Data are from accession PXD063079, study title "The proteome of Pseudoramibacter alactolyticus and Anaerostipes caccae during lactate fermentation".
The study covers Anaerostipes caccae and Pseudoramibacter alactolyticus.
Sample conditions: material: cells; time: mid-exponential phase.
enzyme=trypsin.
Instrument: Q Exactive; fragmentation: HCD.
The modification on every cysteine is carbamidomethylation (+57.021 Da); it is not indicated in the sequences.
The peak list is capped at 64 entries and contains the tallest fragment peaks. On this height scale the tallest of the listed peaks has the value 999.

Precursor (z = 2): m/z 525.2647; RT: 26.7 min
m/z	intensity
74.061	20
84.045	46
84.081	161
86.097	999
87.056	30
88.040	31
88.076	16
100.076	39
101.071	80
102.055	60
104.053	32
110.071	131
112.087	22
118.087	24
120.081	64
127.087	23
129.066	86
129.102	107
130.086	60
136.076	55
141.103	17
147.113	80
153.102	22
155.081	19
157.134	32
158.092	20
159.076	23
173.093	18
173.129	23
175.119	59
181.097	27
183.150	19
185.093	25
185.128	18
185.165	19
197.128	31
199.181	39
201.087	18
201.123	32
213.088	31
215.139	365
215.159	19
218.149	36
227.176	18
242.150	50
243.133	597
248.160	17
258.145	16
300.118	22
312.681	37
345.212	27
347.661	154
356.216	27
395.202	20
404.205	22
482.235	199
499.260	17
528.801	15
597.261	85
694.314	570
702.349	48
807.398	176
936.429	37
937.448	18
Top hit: LELPDSYGR
Certainty: 0.90
Modified residues: none; Calculated monoisotopic mass: 1048.5189 Da; Mass error: -3.9 ppm; Share of listed intensity explained: 68%; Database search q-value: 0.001; Precursor neutral mass: 1048.515 Da; Order not fixed by the main ion series: L1-E2, Y7-G8
Labelled peaks:
ion	m/z
y1	175.119
y3	395.202
y4	482.235
y5	597.261
y6	694.314
y6++	347.661
y7	807.398
y7++	404.205
b2	243.133
b3	356.216
y1-NH3	158.092
a2	215.139
PD-CO internal	185.093
PD internal	213.088
PDS internal	300.118
immonium E-H2O	84.045
immonium L/I	86.097
immonium D	88.040
immonium E	102.055
immonium R-NH3	112.087
immonium Y	136.076